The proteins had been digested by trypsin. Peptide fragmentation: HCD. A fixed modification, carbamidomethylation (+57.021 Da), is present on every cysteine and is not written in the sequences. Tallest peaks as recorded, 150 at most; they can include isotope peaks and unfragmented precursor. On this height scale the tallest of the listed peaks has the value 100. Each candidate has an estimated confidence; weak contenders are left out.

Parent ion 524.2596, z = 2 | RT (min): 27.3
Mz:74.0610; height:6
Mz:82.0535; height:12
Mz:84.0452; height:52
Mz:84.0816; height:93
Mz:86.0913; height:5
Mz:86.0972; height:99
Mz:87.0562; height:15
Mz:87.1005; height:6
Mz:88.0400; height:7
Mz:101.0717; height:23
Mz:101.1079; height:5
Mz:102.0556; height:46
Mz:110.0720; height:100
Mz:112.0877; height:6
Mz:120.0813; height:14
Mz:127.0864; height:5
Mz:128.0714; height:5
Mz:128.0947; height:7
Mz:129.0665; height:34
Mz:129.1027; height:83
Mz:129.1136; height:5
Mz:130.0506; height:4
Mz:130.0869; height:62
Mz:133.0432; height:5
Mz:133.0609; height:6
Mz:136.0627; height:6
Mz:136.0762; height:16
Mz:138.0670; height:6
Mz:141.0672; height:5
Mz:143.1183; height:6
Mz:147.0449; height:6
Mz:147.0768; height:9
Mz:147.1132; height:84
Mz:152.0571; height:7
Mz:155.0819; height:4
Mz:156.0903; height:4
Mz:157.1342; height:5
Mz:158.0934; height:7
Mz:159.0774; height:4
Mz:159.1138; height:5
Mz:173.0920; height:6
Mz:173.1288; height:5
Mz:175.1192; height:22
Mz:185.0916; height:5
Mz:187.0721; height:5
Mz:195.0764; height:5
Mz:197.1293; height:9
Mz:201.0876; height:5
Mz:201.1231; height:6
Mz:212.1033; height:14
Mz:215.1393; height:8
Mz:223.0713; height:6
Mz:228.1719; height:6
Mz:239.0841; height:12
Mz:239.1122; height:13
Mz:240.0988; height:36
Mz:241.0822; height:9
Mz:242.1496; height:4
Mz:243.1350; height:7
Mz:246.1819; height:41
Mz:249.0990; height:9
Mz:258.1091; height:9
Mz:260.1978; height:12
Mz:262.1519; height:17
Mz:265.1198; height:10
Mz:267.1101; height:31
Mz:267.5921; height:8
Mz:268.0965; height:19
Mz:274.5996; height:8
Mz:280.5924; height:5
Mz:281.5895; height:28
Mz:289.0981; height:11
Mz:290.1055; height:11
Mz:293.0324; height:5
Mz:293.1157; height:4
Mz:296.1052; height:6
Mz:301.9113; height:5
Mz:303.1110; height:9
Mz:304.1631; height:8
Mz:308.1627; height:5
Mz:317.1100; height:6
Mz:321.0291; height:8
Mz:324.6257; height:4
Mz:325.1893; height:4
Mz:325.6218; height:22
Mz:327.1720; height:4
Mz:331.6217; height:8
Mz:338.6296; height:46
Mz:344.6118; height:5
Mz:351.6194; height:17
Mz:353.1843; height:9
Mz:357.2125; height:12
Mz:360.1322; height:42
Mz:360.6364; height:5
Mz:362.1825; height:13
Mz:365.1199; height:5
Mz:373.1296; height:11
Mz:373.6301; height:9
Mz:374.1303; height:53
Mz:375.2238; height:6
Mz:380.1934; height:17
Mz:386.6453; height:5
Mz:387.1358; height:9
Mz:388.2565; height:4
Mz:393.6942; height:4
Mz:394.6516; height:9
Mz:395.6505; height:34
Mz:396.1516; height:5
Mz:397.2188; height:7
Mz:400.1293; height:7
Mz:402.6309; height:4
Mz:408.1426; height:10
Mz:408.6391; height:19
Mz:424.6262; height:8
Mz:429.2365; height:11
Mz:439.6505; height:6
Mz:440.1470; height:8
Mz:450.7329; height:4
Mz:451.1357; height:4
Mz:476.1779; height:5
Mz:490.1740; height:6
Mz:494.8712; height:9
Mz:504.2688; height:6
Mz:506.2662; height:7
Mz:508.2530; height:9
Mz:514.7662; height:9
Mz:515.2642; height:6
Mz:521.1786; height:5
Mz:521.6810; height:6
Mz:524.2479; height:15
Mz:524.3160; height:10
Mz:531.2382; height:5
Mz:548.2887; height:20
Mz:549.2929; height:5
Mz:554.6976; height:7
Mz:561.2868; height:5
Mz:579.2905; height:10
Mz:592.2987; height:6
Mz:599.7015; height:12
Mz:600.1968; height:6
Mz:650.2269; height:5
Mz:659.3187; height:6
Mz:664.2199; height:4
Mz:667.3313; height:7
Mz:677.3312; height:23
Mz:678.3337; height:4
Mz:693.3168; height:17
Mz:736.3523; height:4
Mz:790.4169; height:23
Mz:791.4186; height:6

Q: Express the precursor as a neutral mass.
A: 1046.505 Da, calculated as (m/z − 1.00728) × 2.

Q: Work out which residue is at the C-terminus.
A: K, lysine.

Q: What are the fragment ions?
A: y1 +K at 147.1132, y2 +L at 260.1978, y3 +Q at 388.2565, y4 +C at 548.2887, y5 +E at 677.3312, y6 +L at 790.4169, b2 +EQ at 258.1091, y1-H2O at 129.1027, y1-NH3 at 130.0869, y5-H2O at 659.3187, y7-H2O 2+ at 450.7329, b2-H2O at 240.0988, b2-NH3 at 241.0822, b3-H2O at 353.1843, a1 at 102.0556, immonium E-H2O at 84.0452, immonium K-NH3 at 84.0816, immonium L/I at 86.0972, immonium Q at 101.0717, immonium K at 101.1079, immonium C(cam) at 133.0432, immonium L/I 13C at 87.1005, y4 13C at 549.2929, y5 13C at 678.3337, y6 13C at 791.4186

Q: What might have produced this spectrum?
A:
1. EQLECQLK 0.98

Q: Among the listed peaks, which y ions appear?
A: y1, y2, y3, y4, y5 and y6.

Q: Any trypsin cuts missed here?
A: None were missed.

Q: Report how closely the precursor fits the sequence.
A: -1.9 ppm, based on a calculated m/z of 524.2606.

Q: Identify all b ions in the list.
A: b2.